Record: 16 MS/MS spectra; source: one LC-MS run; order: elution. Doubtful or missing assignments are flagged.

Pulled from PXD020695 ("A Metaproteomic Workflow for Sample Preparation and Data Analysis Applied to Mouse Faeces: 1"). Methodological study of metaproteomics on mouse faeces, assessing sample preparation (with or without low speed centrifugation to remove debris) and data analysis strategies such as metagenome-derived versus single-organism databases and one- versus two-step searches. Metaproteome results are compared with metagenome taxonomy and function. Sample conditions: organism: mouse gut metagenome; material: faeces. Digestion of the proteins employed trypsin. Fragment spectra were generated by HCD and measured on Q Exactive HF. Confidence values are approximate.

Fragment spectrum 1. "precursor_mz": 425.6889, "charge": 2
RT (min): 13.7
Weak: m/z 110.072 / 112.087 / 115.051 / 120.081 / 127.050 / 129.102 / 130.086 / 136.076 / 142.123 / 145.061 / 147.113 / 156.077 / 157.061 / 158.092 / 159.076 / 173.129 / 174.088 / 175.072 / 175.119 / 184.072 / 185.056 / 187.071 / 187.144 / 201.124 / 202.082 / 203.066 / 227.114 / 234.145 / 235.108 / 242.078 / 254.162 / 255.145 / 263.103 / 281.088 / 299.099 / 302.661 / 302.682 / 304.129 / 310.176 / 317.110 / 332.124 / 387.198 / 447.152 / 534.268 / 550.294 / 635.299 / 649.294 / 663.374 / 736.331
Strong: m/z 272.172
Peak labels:
  175.119 y1
  272.172 y2
  387.198 y3
  534.268 y4
  649.294 y5
  736.331 y6
  115.051 b2
  202.082 b3
  317.110 b4
  158.092 y1-NH3
  254.162 y2-H2O
  255.145 y2-NH3
  184.072 b3-H2O
  299.099 b4-H2O
  174.088 a3
  127.050 int GS-H2O
  145.061 int GS
  175.072 int SD-CO
  185.056 int SD-H2O
  203.066 int SD
  235.108 int DF-CO
  263.103 int DF
  112.087 immonium R-NH3
  120.081 immonium F
Interpretation: GGSDFDPR
Match confidence: 95%
Other contenders: none
Precursor neutral mass: 849.363 Da

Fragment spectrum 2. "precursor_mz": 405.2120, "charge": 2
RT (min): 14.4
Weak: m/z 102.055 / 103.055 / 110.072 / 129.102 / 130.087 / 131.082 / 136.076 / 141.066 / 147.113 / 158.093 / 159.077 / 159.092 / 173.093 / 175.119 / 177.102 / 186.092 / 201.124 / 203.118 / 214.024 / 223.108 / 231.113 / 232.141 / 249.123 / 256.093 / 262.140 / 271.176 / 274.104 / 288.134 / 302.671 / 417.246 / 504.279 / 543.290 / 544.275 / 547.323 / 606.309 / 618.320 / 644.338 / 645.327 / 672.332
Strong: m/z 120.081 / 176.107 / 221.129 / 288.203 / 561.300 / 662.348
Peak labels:
  175.119 y1
  288.203 y2
  417.246 y3
  504.279 y4
  561.300 y5
  662.348 y6
  249.123 b2
  158.093 y1-NH3
  271.176 y2-NH3
  543.290 y5-H2O
  544.275 y5-NH3
  644.338 y6-H2O
  645.327 y6-NH3
  231.113 b2-H2O
  288.134 b3-H2O
  221.129 a2
  131.082 int TG-CO
  141.066 int TG-H2O
  159.077 int TG
  256.093 int GSE-H2O
  274.104 int GSE
  102.055 immonium E
  120.081 immonium F
Interpretation: FTGSEIR
Match confidence: 98%
Other contenders: none
Precursor neutral mass: 808.409 Da

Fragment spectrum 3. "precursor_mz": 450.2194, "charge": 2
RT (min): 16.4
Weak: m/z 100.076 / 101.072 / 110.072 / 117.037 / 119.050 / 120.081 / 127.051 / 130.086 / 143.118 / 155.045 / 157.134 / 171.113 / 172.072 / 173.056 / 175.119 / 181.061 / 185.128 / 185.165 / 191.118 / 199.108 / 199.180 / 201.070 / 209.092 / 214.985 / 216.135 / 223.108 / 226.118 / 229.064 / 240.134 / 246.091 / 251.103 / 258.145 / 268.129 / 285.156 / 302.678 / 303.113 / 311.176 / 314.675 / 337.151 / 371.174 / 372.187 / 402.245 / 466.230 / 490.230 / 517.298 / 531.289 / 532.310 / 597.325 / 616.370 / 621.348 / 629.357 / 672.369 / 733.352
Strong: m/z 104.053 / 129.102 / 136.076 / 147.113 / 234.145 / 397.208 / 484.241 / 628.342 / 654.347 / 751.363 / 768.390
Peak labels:
  147.113 y1
  234.145 y2
  397.208 y3
  484.241 y4
  597.325 y5
  654.347 y6
  768.390 y7
  246.091 b2
  303.113 b3
  129.102 y1-H2O
  130.086 y1-NH3
  216.135 y2-H2O
  466.230 y4-H2O
  751.363 y7-NH3
  229.064 b2-NH3
  143.118 int GL-CO
  171.113 int GL
  172.072 int NG
  223.108 int SY-CO
  240.134 int GLS-H2O
  251.103 int SY
  258.145 int GLS
  285.156 int NGL
  372.187 int NGLS
  104.053 immonium M
  136.076 immonium Y
Interpretation: MNGLSYSK
Match confidence: 98%
Other contenders: none
Precursor neutral mass: 898.424 Da

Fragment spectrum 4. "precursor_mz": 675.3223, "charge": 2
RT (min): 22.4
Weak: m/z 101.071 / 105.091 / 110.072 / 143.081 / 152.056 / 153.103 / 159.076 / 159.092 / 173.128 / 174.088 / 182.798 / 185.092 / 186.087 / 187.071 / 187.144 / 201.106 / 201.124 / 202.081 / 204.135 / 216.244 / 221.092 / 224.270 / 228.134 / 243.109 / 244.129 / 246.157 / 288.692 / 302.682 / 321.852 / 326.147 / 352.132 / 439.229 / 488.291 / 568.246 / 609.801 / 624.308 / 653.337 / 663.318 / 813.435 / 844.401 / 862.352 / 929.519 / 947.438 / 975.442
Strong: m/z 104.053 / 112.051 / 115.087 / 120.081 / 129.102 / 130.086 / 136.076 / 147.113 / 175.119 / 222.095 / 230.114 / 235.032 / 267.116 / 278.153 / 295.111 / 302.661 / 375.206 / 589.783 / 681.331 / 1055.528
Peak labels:
  147.113 y1
  278.153 y2
  375.206 y3
  488.291 y4
  813.435 y7
  1055.528 y10
  609.801 y11²⁺
  295.111 b2
  352.132 b3
  862.352 b8
  975.442 b9
  129.102 y1-H2O
  130.086 y1-NH3
  267.116 a2
  947.438 a9
  186.087 int GQ
  221.092 int YG
  243.109 int GGQ
  326.147 int STH
  439.229 int STHI
  101.071 immonium Q
  104.053 immonium M
  110.072 immonium H
  136.076 immonium Y
Interpretation: MYGGQSTHIPMK
Match confidence: 95%
Other contenders: none
Precursor neutral mass: 1348.630 Da

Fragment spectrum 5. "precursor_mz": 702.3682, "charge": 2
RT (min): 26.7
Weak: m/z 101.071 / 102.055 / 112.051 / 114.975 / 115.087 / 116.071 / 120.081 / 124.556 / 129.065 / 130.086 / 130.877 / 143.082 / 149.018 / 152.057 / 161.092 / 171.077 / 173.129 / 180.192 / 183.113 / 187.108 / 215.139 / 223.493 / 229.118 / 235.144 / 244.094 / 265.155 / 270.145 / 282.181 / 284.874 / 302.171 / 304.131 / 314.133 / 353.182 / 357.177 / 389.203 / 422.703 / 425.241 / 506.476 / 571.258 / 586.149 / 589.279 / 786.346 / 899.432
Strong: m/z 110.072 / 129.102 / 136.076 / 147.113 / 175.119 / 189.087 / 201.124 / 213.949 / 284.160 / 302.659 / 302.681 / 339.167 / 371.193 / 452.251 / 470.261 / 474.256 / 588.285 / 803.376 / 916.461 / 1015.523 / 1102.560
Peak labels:
  175.119 y1
  588.285 y5
  803.376 y7
  916.461 y8
  1015.523 y9
  1102.560 y10
  189.087 b2
  302.171 b3
  389.203 b4
  571.258 y5-NH3
  786.346 y7-NH3
  899.432 y8-NH3
  171.077 b2-H2O
  284.160 b3-H2O
  371.193 b4-H2O
  470.261 b5-H2O
  161.092 a2
  173.129 int SI-CO
  183.113 int SI-H2O
  187.108 int SV
  201.124 int SI
  215.139 int IT
  101.071 immonium Q
Interpretation: TSISVITNGNNQR
Match confidence: 99%
Other contenders: none
Precursor neutral mass: 1402.722 Da

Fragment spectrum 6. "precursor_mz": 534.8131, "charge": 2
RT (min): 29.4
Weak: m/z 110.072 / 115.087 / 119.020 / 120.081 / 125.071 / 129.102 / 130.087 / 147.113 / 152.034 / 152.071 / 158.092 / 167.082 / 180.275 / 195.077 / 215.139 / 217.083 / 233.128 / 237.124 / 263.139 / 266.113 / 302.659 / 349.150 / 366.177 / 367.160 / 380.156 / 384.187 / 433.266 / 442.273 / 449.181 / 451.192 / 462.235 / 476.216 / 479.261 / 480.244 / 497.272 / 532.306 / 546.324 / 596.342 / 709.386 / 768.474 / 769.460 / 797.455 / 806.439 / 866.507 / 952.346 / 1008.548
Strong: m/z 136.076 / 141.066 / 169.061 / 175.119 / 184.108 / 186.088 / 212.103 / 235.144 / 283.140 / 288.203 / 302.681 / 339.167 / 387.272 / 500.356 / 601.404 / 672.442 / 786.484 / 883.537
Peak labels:
  175.119 y1
  288.203 y2
  387.272 y3
  500.356 y4
  601.404 y5
  672.442 y6
  786.484 y7
  883.537 y8
  442.273 y8²⁺
  186.088 b2
  283.140 b3
  768.474 y7-H2O
  769.460 y7-NH3
  866.507 y8-NH3
  433.266 y8-H2O²⁺
  169.061 b2-NH3
  266.113 b3-NH3
  380.156 b4-NH3
  451.192 b5-NH3
  158.092 a2
  184.108 int NP-CO
  212.103 int NP
  215.139 int TI
  384.187 int PNAT
  497.272 int PNATI
  596.342 int PNATIV
Interpretation: ANPNATIVIR
Match confidence: 99%
Other contenders: none
Precursor neutral mass: 1067.612 Da

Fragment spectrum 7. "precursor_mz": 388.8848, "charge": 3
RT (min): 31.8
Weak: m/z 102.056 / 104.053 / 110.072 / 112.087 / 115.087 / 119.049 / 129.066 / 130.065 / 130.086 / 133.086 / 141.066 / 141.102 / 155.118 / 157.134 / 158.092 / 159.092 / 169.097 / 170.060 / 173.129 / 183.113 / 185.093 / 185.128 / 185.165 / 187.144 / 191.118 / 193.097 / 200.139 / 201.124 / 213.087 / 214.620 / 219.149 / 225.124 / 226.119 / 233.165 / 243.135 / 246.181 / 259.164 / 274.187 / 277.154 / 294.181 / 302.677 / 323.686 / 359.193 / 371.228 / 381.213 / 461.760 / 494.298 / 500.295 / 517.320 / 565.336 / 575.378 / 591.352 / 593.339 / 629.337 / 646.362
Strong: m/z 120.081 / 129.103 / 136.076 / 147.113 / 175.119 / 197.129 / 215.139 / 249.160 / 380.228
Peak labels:
  175.119 y1
  517.320 y4
  259.164 y4²⁺
  646.362 y5
  323.686 y5²⁺
  380.228 y6²⁺
  461.760 y7²⁺
  243.135 b2
  158.092 y1-NH3
  500.295 y4-NH3
  629.337 y5-NH3
  225.124 b2-H2O
  102.056 a1
  215.139 a2
  249.160 int LY-CO
  277.154 int LY
  112.087 immonium R-NH3
  136.076 immonium Y
Interpretation: ELYLESVRR
Match confidence: 85%
Other contenders: none
Precursor neutral mass: 1163.633 Da

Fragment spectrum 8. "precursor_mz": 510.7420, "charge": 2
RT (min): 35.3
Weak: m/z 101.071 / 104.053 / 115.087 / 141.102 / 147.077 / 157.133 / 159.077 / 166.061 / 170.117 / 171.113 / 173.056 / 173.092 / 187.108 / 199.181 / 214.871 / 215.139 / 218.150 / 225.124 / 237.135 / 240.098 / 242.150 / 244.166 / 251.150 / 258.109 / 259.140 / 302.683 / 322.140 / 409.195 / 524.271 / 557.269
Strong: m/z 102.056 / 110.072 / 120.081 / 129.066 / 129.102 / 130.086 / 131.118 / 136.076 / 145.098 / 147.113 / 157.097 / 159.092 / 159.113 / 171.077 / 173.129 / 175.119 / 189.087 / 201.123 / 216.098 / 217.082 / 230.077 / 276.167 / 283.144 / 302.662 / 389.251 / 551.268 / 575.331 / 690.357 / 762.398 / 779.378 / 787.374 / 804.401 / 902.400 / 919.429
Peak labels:
  175.119 y1
  276.167 y2
  389.251 y3
  575.331 y4
  690.357 y5
  804.401 y6
  919.429 y7
  217.082 b2
  259.140 y2-NH3
  787.374 y6-NH3
  902.400 y7-NH3
  189.087 a2
  159.092 immonium W
Interpretation: TDNDWLTR
Match confidence: 99%
Other contenders: none
Precursor neutral mass: 1019.469 Da

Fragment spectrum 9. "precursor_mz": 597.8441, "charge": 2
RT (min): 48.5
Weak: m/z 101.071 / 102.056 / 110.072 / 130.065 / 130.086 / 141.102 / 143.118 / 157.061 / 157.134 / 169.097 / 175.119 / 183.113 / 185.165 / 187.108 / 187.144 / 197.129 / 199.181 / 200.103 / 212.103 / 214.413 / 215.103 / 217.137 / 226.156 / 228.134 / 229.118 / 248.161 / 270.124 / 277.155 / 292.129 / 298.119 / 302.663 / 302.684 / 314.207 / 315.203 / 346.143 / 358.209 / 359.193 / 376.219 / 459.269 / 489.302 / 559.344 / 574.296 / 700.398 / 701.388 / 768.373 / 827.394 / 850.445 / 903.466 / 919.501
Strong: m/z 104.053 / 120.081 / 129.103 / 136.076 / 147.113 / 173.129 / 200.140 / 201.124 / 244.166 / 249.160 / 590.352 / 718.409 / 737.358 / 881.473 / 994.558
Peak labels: no assignments
Interpretation: not identified
Precursor neutral mass: 1193.674 Da

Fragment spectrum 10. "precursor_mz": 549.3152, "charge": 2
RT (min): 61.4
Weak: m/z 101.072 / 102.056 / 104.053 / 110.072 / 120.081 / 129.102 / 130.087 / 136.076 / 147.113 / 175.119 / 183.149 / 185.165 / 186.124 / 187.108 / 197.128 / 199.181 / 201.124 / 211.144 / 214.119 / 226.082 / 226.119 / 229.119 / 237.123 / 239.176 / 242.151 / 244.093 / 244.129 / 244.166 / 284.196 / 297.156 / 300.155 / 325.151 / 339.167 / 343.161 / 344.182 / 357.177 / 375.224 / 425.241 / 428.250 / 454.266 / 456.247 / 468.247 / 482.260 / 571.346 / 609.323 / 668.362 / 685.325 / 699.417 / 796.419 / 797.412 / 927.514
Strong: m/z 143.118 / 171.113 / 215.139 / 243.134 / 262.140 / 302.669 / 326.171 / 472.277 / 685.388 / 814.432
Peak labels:
  147.113 y1
  262.140 y2
  375.224 y3
  472.277 y4
  571.346 y5
  685.388 y6
  814.432 y7
  927.514 y8
  171.113 b2
  284.196 b3
  129.102 y1-H2O
  130.087 y1-NH3
  244.129 y2-H2O
  454.266 y4-H2O
  668.362 y6-NH3
  796.419 y7-H2O
  797.412 y7-NH3
  609.323 b6-NH3
  143.118 a2
  183.149 int PL-CO
  186.124 int NV-CO
  197.128 int VP
  201.124 int LD-CO
  211.144 int PL
  214.119 int NV
  215.139 int LE-CO
  226.082 int EN-H2O
  229.119 int LD
  243.134 int LE
  244.093 int EN
  325.151 int ENV-H2O
  326.171 int PLD
  339.167 int LEN-H2O
  343.161 int ENV
  357.177 int LEN
  425.241 int VPLD
  456.247 int LENV
  102.056 immonium E
Interpretation: GLLENVPLDK
Match confidence: 99%
Other contenders: none
Precursor neutral mass: 1096.616 Da

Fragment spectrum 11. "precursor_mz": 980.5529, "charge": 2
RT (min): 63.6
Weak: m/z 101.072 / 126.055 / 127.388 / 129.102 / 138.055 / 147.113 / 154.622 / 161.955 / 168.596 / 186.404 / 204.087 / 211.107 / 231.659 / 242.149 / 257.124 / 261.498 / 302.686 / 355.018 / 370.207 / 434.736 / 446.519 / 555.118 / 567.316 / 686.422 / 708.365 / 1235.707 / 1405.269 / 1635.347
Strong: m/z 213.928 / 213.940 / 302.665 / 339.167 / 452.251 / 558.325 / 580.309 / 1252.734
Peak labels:
  147.113 y1
  558.325 y6
  686.422 y7
  1252.734 y13
  211.107 b2
  339.167 b3
  452.251 b4
  580.309 b5
  708.365 b6
  129.102 y1-H2O
  1235.707 y13-NH3
  242.149 int QL
  257.124 int QQ
  370.207 int QLQ
  567.316 int PGAELV
  101.072 immonium Q
Interpretation: (pyro)-QVQLQQPGAELVKPGASVK
Match confidence: 90%
Other contenders: none
Precursor neutral mass: 1959.091 Da

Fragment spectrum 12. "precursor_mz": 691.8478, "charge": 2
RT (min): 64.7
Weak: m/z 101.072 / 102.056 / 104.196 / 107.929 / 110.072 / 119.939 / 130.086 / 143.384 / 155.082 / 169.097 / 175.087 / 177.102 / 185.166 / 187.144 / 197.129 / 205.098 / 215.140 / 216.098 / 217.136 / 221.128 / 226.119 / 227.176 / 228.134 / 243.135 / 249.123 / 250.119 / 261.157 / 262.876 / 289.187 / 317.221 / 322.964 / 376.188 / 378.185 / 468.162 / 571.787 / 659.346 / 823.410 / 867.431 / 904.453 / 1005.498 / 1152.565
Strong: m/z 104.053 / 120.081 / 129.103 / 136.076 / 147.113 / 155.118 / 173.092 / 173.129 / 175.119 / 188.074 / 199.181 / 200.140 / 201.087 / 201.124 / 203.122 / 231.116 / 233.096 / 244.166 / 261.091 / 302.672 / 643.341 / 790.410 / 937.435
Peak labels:
  147.113 y1
  289.187 y3
  643.341 y7
  790.410 y8
  904.453 y9
  1005.498 y10
  1152.565 y11
  231.116 b2
  378.185 b3
  129.103 y1-H2O
  130.086 y1-NH3
  200.140 y2-H2O
  201.124 y2-NH3
  203.122 a2
  226.119 int GPA
  102.056 immonium E
  104.053 immonium M
  120.081 immonium F
Interpretation: VMFTNFGPAEAAK
Match confidence: 90%
Other contenders: none
Precursor neutral mass: 1381.681 Da

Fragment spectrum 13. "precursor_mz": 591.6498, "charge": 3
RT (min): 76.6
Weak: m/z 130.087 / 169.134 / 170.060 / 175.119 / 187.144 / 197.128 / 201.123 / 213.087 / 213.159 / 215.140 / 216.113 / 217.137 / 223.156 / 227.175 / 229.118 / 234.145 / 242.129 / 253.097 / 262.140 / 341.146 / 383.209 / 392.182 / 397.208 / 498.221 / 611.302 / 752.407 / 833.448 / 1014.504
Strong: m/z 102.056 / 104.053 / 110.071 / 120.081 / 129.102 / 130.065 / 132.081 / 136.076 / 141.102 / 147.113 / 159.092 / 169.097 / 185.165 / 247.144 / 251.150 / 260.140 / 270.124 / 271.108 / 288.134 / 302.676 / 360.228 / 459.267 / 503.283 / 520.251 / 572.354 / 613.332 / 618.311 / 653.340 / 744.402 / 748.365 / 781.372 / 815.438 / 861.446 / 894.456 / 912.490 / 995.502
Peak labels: no assignments
Interpretation: unassigned
Precursor neutral mass: 1771.928 Da

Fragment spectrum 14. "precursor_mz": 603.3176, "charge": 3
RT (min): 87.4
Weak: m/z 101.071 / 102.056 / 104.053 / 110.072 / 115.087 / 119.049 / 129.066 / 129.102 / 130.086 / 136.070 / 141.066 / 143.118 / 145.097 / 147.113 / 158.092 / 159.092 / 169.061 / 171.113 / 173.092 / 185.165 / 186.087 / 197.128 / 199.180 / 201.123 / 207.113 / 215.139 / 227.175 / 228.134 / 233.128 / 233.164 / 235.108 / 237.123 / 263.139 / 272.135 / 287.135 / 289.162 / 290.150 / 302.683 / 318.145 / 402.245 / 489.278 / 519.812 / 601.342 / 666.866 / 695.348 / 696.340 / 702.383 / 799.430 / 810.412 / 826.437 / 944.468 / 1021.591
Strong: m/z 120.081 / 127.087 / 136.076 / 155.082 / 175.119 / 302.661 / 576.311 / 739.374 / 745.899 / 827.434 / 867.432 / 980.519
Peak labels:
  175.119 y1
  519.812 y8²⁺
  601.342 y9²⁺
  666.866 y10²⁺
  702.383 y11²⁺
  745.899 y12²⁺
  827.434 y13²⁺
  155.082 b2
  318.145 b3
  158.092 y1-NH3
  1021.591 y8-NH3
  127.087 a2
  290.150 a3
  197.128 int TI-H2O
  215.139 int TI
  104.053 immonium M
  136.076 immonium Y
  159.092 immonium W
Interpretation: GPYSAMYPLRPWTIR
Match confidence: 95%
Other contenders: none
Precursor neutral mass: 1806.931 Da

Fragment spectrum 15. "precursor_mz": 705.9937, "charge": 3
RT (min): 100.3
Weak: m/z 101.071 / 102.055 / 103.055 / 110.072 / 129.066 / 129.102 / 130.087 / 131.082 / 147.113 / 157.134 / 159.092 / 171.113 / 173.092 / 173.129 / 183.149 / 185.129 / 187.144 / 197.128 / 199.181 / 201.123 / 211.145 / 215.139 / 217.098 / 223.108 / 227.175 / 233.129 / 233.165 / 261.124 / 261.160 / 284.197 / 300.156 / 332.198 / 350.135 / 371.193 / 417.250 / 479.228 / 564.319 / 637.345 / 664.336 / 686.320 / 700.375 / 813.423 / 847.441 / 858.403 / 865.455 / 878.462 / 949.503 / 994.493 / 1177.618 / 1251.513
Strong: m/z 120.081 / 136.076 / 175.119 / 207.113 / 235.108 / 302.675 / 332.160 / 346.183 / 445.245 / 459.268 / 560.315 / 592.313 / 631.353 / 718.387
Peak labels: no assignments
Interpretation: no reliable match
Precursor neutral mass: 2114.959 Da

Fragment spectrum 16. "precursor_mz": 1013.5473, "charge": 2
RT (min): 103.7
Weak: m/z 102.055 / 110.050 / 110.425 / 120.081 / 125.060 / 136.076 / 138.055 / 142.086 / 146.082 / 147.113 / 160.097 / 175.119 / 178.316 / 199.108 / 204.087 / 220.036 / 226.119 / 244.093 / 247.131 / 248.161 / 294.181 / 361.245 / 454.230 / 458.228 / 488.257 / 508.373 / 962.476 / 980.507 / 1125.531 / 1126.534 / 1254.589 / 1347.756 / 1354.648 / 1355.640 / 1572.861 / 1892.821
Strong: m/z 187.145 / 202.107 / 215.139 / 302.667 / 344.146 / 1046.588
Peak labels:
  147.113 y1
  248.161 y2
  361.245 y3
  1046.588 y9
  1347.756 y12
  1572.861 y14
  199.108 b2
  454.230 b5
  980.507 b10
  136.076 immonium Y
Interpretation: TPAPSPQTSLPNPITYLTK
Match confidence: 90%
Other contenders: none
Precursor neutral mass: 2025.080 Da